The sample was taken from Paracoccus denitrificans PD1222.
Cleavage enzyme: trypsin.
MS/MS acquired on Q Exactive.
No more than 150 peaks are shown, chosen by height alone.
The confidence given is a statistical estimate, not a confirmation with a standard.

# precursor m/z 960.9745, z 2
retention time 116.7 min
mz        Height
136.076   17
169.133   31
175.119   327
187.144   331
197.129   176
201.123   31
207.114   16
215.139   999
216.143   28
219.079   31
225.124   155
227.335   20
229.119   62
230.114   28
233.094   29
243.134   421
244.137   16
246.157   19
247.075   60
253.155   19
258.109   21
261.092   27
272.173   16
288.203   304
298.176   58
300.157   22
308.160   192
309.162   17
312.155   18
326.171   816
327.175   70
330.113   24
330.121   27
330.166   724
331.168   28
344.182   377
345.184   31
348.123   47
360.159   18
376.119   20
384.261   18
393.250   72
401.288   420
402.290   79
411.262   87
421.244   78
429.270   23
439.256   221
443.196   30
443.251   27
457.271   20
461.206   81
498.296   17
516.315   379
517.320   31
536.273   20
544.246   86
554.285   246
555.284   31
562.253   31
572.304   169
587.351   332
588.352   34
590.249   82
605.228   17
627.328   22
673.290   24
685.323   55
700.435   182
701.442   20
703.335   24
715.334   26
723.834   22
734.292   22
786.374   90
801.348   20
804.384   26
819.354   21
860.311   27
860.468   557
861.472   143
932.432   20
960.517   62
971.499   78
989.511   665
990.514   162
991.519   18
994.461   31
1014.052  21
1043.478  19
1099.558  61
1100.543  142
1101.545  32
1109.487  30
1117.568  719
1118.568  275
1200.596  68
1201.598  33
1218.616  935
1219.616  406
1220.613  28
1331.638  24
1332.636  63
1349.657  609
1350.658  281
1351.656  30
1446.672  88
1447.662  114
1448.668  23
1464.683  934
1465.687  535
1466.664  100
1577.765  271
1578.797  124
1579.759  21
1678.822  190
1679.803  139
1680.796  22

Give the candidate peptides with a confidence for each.
EITLDMTQEC[Carbamidomethyl]LADILR [high]

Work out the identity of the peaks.
175.119 -> y1 | 201.123 -> internal-LD-28 | 215.139 -> a2 | 216.143 -> a2 isotope | 219.079 -> internal-DM-28 | 225.124 -> b2-18 | 229.119 -> internal-LD | 230.114 -> internal-TQ | 233.094 -> internal-MT | 243.134 -> b2 | 244.137 -> b2 isotope | 247.075 -> internal-DM | 258.109 -> internal-QE | 288.203 -> y2 | 300.157 -> internal-LAD | 312.155 -> internal-TLD-18 | 326.171 -> b3-18 | 327.175 -> b3-18 isotope | 330.113 -> internal-DMT-18 | 330.166 -> internal-TLD | 331.168 -> internal-TLD isotope | 344.182 -> b3 | 345.184 -> b3 isotope | 348.123 -> internal-DMT | 360.159 -> internal-LDM | 384.261 -> y3-17 | 401.288 -> y3 | 402.290 -> y3 isotope | 429.270 -> a4 | 439.256 -> b4-18 | 443.251 -> internal-ITLD | 457.271 -> b4 | 461.206 -> internal-TLDM | 516.315 -> y4 | 517.320 -> y4 isotope | 554.285 -> b5-18 | 555.284 -> b5-18 isotope | 587.351 -> y5 | 588.352 -> y5 isotope | 685.323 -> b6-18 | 700.435 -> y6 | 701.442 -> y6 isotope | 703.335 -> b6 | 723.834 -> y12-18^2 | 786.374 -> b7-18 | 804.384 -> b7 | 860.468 -> y7 | 861.472 -> y7 isotope | 932.432 -> b8 | 971.499 -> y8-18 | 989.511 -> y8 | 990.514 -> y8 isotope | 991.519 -> y8 2nd isotope | 1043.478 -> b9-18 | 1099.558 -> y9-18 | 1100.543 -> y9-17 | 1101.545 -> y9-17 isotope | 1117.568 -> y9 | 1118.568 -> y9 isotope | 1200.596 -> y10-18 | 1201.598 -> y10-18 isotope | 1218.616 -> y10 | 1219.616 -> y10 isotope | 1220.613 -> y10 2nd isotope | 1331.638 -> y11-18 | 1332.636 -> y11-17 | 1349.657 -> y11 | 1350.658 -> y11 isotope | 1351.656 -> y11 2nd isotope | 1446.672 -> y12-18 | 1447.662 -> y12-17 | 1448.668 -> y12-17 isotope | 1464.683 -> y12 | 1465.687 -> y12 isotope | 1577.765 -> y13 | 1678.822 -> y14

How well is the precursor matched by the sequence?
Error +0.6 ppm vs. calculated m/z 960.9739.

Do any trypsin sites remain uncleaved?
There are none.

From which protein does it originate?
Chromosomal replication initiator protein DnaA (dnaA, A1B5X3), residues 334 to 349.